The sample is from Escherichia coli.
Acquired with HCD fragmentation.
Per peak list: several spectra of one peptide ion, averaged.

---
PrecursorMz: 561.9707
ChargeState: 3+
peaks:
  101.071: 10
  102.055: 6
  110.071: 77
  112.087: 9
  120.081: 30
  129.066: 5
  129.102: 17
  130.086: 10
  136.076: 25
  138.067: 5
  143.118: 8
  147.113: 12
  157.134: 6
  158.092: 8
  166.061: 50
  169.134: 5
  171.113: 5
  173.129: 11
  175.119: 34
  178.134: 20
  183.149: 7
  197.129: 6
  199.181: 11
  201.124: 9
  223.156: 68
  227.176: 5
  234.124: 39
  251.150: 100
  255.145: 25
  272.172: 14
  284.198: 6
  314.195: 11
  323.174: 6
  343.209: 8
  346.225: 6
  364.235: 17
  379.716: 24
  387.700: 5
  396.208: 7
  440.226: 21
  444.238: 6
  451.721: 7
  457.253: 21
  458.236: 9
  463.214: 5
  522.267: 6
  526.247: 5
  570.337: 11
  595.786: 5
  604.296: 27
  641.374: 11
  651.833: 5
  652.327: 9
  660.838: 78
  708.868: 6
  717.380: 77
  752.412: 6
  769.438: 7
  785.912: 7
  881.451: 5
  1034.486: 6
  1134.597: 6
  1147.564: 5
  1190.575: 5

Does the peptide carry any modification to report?
Modified: yes (a sodium ion in place of a proton on E8).

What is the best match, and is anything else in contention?
  LHILGVMEQAINAPR + a sodium ion in place of a proton (+21.982 Da) (site open) [0.99]

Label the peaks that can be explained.
175.12 (y1+), 272.17 (y2+), 343.21 (y3+), 457.25 (y4+), 570.34 (y5+), 641.37 (y6+), 769.44 (y7+), 526.25 (y9++), 604.30 (y11++), 660.84 (y12++), 717.38 (y13++), 785.91 (y14++), 251.15 (b2+), 364.24 (b3+), 458.24 (b8++), 522.27 (b9++), 158.09 (y1-NH3+), 255.15 (y2-NH3+), 440.23 (y4-NH3+), 752.41 (y7-NH3+), 595.79 (y11-NH3++), 651.83 (y12-H2O++), 652.33 (y12-NH3++), 708.87 (y13-NH3++), 346.23 (b3-H2O+), 223.16 (a2+), 143.12 (int(LG-CO)), 171.11 (int(LG)), 199.18 (int(IL-CO)), 227.18 (int(IL)), 284.20 (int(ILG)), 101.07 (imm. Q), 110.07 (imm. H), 112.09 (imm. R-NH3)

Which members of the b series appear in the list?
b2, b3, b8 and b9.

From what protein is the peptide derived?
Polyribonucleotide nucleotidyltransferase (pnp, P05055), residues 531 to 545.

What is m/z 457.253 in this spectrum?
The m/z 457.253 peak is y4+, meaning the last 4 residues (NAPR), charge 1+.